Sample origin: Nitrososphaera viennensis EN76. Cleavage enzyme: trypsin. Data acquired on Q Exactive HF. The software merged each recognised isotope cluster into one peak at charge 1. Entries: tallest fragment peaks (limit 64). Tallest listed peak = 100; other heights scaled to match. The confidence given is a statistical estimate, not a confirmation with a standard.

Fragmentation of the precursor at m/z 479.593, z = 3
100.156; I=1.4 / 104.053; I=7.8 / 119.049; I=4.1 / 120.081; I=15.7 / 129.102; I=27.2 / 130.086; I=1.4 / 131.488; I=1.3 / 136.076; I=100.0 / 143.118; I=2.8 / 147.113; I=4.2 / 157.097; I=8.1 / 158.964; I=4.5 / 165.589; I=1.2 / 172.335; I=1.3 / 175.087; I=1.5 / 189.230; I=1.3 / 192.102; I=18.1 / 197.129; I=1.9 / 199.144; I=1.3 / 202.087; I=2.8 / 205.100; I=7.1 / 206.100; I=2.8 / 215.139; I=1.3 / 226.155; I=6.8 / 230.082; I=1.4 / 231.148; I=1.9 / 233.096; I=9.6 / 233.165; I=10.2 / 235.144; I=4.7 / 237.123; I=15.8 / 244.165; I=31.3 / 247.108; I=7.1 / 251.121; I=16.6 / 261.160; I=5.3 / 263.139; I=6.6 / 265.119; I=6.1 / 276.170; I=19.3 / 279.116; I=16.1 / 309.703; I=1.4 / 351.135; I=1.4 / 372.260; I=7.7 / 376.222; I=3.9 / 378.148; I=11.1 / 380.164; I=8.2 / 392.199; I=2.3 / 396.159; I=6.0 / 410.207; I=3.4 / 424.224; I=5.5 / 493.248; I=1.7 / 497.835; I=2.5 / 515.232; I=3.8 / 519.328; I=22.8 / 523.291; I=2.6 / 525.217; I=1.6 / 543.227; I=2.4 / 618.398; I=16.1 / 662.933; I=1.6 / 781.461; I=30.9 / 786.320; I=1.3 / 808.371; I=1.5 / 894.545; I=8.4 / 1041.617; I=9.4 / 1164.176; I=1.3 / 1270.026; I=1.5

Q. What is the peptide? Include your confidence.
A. YTMFIYVFKPK
Reliability: 99%

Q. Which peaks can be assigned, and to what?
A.
- 104.053: imm(M)
- 120.081: imm(F)
- 129.102: y1-H2O
- 130.086: y1-NH3
- 136.076: imm(Y)
- 147.113: y1
- 205.100: TM-CO internal
- 226.155: y2-H2O
- 233.096: TM internal
- 233.165: FI-CO internal
- 235.144: YV-CO internal
- 237.123: a2
- 244.165: y2
- 247.108: b2-H2O
- 251.121: MF-CO internal
- 261.160: FI internal
- 263.139: YV internal
- 265.119: b2
- 276.170: FK internal
- 279.116: MF internal
- 309.703: y5++
- 372.260: y3
- 376.222: IYV internal
- 378.148: b3-H2O
- 380.164: TMF internal
- 392.199: MFI internal
- 396.159: b3
- 410.207: YVF internal
- 424.224: FIY internal
- 493.248: TMFI internal
- 515.232: a4
- 519.328: y4
- 523.291: FIYV internal
- 525.217: b4-H2O
- 543.227: b4
- 618.398: y5
- 781.461: y6
- 894.545: y7
- 1041.617: y8

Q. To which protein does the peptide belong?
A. Uncharacterized protein (NVIE_003100, A0A060HCP5), residues 155 to 165.

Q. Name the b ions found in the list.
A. b2, b3 and b4.

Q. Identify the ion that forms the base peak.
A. The ion at m/z 136.076 is imm(Y), corresponding to the immonium ion of tyrosine.

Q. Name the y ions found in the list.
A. y1, y2, y3, y4, y5, y6, y7 and y8.